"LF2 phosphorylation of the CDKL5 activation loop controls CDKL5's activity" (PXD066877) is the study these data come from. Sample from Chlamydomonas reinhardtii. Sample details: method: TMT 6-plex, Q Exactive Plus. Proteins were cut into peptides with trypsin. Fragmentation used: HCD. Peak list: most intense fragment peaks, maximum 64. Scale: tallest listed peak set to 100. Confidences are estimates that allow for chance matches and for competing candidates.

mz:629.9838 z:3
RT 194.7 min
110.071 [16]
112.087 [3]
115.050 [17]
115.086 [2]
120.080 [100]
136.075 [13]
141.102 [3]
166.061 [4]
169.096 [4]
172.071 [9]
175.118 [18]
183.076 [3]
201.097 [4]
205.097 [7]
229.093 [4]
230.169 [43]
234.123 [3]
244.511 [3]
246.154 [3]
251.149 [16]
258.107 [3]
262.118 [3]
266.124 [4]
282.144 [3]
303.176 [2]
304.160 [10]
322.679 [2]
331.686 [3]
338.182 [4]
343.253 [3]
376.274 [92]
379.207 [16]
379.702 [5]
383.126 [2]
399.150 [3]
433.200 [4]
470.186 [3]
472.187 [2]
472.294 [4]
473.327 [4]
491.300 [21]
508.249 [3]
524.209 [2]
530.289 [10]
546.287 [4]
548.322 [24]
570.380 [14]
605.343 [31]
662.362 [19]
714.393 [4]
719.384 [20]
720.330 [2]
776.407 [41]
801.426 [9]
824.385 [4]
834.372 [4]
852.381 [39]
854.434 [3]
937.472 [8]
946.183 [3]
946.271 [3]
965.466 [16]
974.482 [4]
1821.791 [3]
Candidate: IHQEETGGLFGGGGGDK[TMT6plex] [confident]
PTMs: a TMT 6/10/11-plex tag on K17
Molecular formula: C78[13C]4H127N22[15N]O28
Calculated mass: 1886.9325 Da
Matched intensity: 78%
Bonds covered: 12 of 16
Species: Chlamydomonas reinhardtii
Residues the ladder does not order: I1-H2, E5-G8
Matched peaks:
* 376.274 = y1
* 491.300 = y2
* 246.154 = y2++
* 548.322 = y3
* 605.343 = y4
* 303.176 = y4++
* 662.362 = y5
* 331.686 = y5++
* 719.384 = y6
* 776.407 = y7
* 251.149 = b2
* 379.207 = b3
* 508.249 = b4
* 852.381 = b8
* 965.466 = b9
* 322.679 = y5-H2O++
* 379.702 = y7-H2O++
* 720.330 = b6-H2O
* 834.372 = b8-H2O
* 824.385 = a8
* 937.472 = a9
* 115.050 = int(GG)
* 172.071 = int(GGG)
* 205.097 = int(FG)
* 229.093 = int(GGGG)
* 258.107 = int(QE)
* 262.118 = int(FGG)
* 266.124 = int(HQ)
* 524.209 = int(HQEE)
* 110.071 = H immonium
* 120.080 = F immonium
* 230.169 = tag ion